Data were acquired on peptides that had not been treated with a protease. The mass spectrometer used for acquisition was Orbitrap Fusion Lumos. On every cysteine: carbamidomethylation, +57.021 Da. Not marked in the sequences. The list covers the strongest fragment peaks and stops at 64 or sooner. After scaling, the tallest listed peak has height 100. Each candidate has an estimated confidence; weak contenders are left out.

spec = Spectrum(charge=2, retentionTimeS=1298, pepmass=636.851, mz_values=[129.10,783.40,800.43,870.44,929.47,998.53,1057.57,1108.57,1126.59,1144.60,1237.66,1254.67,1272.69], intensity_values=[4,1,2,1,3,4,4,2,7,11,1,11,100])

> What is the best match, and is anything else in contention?
KSKEYFSKQK (99%)

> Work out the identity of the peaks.
800.43 -> y_6; 929.47 -> y_7; 1057.57 -> y_8; 1144.60 -> y_9; 783.40 -> b_6; 870.44 -> b_7; 998.53 -> b_8; 1126.59 -> b_9; 129.10 -> y_1-H2O; 1108.57 -> b_9-H2O; 1272.69 -> parent

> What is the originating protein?
Peroxiredoxin-1 (PRDX1, Q06830), residues 190 to 199.